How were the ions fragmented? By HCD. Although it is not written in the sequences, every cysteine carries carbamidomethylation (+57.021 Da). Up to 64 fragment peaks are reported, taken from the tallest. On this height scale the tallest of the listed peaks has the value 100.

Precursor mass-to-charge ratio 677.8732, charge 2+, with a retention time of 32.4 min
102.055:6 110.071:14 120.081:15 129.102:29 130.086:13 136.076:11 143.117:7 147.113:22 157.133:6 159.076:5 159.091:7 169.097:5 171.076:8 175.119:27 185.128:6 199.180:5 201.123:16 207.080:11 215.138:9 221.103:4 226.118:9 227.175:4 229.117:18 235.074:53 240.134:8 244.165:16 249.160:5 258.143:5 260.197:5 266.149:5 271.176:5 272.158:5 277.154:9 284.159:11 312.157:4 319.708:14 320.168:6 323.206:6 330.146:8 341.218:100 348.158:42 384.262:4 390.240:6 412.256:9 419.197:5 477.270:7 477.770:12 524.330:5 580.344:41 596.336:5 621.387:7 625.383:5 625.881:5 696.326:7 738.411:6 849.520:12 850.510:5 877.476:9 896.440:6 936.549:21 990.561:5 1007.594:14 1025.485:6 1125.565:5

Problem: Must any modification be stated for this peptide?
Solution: Yep: oxidation on M1.

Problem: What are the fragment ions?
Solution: {"147.11": "y1", "244.17": "y2", "341.22": "y3", "412.26": "y4", "580.34": "y6", "849.52": "y9", "936.55": "y10", "1007.59": "y11", "235.07": "b2", "348.16": "b3", "419.20": "b4", "129.10": "y1-18", "130.09": "y1-17", "323.21": "y3-18", "990.56": "y11-17", "171.08": "b2-64", "284.16": "b3-64", "330.15": "b3-18", "207.08": "a2", "157.13": "int. LA-28", "159.08": "int. AS", "169.10": "int. PA", "185.13": "int. LA", "201.12": "int. SL", "240.13": "int. PAA", "258.14": "int. SGL", "266.15": "int. APP", "272.16": "int. SLA"}

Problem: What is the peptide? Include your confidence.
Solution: M(ox)SLASGLVPAAPPK, probability 0.99

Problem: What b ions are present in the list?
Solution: b2, b3 and b4.

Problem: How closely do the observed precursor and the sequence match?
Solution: The m/z should be 677.8736 in theory, so the error is -0.6 ppm.

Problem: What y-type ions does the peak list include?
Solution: y1, y2, y3, y4, y6, y9, y10 and y11.